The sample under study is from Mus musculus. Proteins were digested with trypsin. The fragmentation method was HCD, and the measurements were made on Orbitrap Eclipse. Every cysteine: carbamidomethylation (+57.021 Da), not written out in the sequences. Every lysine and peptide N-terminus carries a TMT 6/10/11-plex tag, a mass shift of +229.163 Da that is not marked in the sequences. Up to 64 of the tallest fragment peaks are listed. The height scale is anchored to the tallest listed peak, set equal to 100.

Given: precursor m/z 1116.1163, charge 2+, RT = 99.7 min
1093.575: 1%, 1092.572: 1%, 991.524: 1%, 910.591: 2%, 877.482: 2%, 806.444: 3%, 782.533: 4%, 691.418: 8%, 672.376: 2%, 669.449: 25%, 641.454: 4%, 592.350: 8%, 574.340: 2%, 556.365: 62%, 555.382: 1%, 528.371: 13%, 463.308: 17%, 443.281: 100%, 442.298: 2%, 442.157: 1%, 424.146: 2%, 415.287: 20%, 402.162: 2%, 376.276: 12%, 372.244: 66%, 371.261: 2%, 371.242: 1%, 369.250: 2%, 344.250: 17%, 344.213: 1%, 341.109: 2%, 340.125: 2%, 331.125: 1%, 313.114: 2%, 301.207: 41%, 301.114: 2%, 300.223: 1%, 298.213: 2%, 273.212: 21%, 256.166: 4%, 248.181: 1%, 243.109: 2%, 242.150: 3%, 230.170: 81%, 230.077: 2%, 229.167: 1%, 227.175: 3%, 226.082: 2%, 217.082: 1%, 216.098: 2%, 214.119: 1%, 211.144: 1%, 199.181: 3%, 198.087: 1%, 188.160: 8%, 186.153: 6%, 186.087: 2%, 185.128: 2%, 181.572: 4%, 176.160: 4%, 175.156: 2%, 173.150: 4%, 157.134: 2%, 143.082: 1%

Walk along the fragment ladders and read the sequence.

Since the precursor at m/z 1116.1163 has charge 2+, its neutral mass is 2230.218 Da.

Reading from the C-terminal end, the y series starts at water plus a proton (19.018):
y1 376.276: +357.258 = K(+229.16)
y2 463.308: +87.032 = S
y3 592.350: +129.042 = E
y4 691.418: +99.068 = V
y5 806.444: +115.026 = D
y6 877.482: +71.038 = A
y7 991.524: +114.042 = N
y8 1092.572: +101.048 = T
End of the y ladder to MH+: 1138.65 = a stretch of undetermined residues

b series, N-terminal residue first, counted from a proton (1.007):
b1 301.207: +300.200 = A with the terminal +229.16
b2 372.244: +71.037 = A
b3 443.281: +71.037 = A
b4 556.365: +113.084 = L/I
b5 669.449: +113.084 = L/I
b6 782.533: +113.084 = L/I
b7 910.591: +128.058 = Q

Between the cleavages of b 910.591 and y 1092.572, by the precursor mass: 229.07 = a gap that fits D + N (order open)

Putting the steps together: AAALLLQ{229.07}TNADVESK. This is not a full sequence. L stands for leucine or isoleucine, which have the same mass.

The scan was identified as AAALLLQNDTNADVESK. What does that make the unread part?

229.07 Da is ND, whose residues add up to 229.070.
Its calculated mass is 2230.221 Da, and the precursor gives 2230.218.

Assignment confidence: 99%
Peak assignments: b3 443.281; tag ion 230.170; b2 372.244; b4 556.365; b1 301.207; b5 669.449; a1 273.212; a3 415.287; a2 344.250; y2 463.308; a4 528.371; y1 376.276; y4 691.418; y3 592.350; int AAL 256.166; b6 782.533; a5 641.454; int LL-CO 199.181; int LQ 242.150; int LL 227.175; y5 806.444; y3-H2O 574.340; int ND 230.077; int ALL 298.213; y6 877.482; int AL 185.128; int DTNA 402.162; int NA 186.087; int QN 243.109; int NAD 301.114; b7 910.591; int AL-CO 157.134; int AALL 369.250; int TN 216.098; int NDT-H2O 313.114; int NDT 331.125; y8 isotope 1093.575; y8 1092.572; int DT 217.082; int AA 143.082; int TN-H2O 198.087; y7 991.524